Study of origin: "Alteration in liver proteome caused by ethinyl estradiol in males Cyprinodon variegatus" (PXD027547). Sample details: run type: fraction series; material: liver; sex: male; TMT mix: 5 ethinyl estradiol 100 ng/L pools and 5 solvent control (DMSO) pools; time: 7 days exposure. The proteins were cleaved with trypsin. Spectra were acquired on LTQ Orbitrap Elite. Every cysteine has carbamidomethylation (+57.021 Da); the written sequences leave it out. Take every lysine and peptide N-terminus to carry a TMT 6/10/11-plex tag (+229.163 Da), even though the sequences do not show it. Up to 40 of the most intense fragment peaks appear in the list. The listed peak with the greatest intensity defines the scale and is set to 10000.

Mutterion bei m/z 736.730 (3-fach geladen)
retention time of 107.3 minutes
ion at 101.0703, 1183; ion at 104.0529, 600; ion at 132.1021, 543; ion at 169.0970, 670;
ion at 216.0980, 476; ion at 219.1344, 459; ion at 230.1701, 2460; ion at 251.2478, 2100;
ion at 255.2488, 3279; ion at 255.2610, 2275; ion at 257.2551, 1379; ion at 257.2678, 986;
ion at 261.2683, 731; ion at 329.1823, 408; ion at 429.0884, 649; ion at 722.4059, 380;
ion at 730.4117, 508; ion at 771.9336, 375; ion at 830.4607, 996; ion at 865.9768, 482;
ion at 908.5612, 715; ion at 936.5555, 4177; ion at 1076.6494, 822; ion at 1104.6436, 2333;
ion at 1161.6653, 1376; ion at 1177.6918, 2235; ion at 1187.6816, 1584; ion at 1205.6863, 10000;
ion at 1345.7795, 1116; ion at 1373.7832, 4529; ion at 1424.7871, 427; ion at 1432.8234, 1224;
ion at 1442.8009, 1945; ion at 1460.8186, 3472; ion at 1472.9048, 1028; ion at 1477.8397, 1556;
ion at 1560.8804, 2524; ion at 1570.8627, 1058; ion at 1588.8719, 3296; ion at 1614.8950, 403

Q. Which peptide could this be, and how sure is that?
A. GEYKPATPASQAAMQSL (confident)

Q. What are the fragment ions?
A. 101.07 Imm-Q; 104.05 Imm-M; 132.10 y1; 169.10 internal-PA; 216.10 internal-SQ; 219.13 y2; 230.17 tag ion; 329.18 y3-18; 830.46 b12^2; 865.98 b13^2; 908.56 a4; 936.56 b4; 1076.65 a6; 1104.64 b6; 1177.69 a7; 1187.68 b7-18; 1205.69 b7; 1345.78 a9; 1373.78 b9; 1432.82 a10; 1442.80 b10-18; 1460.82 b10; 1560.88 a11; 1570.86 b11-18; 1588.87 b11